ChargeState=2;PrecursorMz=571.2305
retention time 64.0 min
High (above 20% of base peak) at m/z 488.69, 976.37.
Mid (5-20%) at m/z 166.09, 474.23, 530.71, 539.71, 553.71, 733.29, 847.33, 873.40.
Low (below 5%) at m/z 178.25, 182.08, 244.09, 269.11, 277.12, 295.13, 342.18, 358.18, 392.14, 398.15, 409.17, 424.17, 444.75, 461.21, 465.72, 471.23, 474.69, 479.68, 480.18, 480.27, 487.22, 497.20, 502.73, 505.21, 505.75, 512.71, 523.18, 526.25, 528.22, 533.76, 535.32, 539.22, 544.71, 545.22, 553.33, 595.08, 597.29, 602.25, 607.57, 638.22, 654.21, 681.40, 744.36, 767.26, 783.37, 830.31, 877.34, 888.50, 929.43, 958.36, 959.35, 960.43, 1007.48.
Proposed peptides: {"M(+15.99)PLEDMNEF": "98%"}
Modifications: oxidation on M1
Formula: C48H72N10O18S2
Theoretical neutral mass: 1140.4467 Da
Explained intensity: 49%
Bonds covered: 6 of 8
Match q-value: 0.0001
Organism: Homo sapiens
Observed mass: 1140.446 Da
Marked peaks: 166.09: y1 | 244.09: int(NE) | 277.12: y2-H2O | 295.13: y2 | 358.18: b3 | 392.14: y3-NH3 | 409.17: y3 | 487.22: b4 | 523.18: y4-NH3 | 602.25: b5 | 638.22: y5-NH3 | 733.29: b6 | 767.26: y6-NH3 | 830.31: b7-NH3 | 847.33: b7 | 958.36: b8-H2O | 959.35: b8-NH3 | 976.37: b8
Further peaks fit a co-eluting peptide: APIDEAFESY/2 at m/z 571.26, with 182.08: y1 | 269.11: y2 | 398.15: y3 | 526.25: b5 | 545.22: y4 | 597.29: b6 | 744.36: b7 | 873.40: b8 | 960.43: b9

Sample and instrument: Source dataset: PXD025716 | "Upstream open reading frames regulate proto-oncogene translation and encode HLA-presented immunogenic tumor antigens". Sample species: Homo sapiens. The analysis was done without digesting the sample with a protease. Fragmentation technique: CID.